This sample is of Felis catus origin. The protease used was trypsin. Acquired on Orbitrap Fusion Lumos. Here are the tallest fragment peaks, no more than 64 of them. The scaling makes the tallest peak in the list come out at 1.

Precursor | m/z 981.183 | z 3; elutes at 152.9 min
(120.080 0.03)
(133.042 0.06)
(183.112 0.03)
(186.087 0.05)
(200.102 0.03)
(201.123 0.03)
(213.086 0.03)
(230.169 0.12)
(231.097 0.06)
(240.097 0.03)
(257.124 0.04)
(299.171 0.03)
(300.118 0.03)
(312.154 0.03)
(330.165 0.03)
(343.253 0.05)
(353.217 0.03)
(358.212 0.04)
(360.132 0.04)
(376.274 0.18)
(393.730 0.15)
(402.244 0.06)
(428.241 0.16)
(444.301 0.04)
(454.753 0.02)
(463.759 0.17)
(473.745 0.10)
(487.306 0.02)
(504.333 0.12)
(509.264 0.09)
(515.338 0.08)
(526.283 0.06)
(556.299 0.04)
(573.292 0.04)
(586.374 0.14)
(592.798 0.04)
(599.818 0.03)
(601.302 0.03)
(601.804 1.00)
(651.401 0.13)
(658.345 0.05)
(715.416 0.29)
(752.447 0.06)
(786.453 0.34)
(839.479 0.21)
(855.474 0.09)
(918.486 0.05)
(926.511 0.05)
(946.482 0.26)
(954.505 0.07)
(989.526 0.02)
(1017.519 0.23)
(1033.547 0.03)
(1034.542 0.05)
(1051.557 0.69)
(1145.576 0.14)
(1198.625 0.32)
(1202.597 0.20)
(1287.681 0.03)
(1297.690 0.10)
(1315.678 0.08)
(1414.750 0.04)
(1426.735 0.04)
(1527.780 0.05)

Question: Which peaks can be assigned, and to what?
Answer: 120.080 Imm-F, 133.042 Imm-C(cam), 183.112 int VT-H2O, 186.087 int QG, 200.102 int AQ, 201.123 int VT, 213.086 int PD, 230.169 tag ion, 231.097 int TE, 257.124 int AQG, 299.171 int QGL, 300.118 int PDS, 312.154 int VTE-H2O, 330.165 int VTE, 343.253 b1, 360.132 int C[Carbamidomethyl]AQ, 376.274 y1, 444.301 b2, 487.306 y2-NH3, 504.333 y2, 515.338 b3, 526.283 y7++, 586.374 b4, 599.818 y8++, 651.401 y3, 715.416 b5, 752.447 y4, 786.453 b6, 839.479 y5, 918.486 a7, 946.482 b7, 954.505 y6, 989.526 y16-H2O++, 1017.519 b8, 1033.547 y7-H2O, 1051.557 y7, 1145.576 b9, 1198.625 y8, 1202.597 b10, 1287.681 a11, 1297.690 y9, 1315.678 b11, 1414.750 b12, 1426.735 y10, 1527.780 y11

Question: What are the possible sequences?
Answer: [TMT6plex]-ITAAEAC[Carbamidomethyl]AQGLVTEVFPDSTFQK[TMT6plex] [high, 99%]

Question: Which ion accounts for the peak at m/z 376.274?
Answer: At m/z 376.274: y1, corresponding to the last residue (K), charge 1+.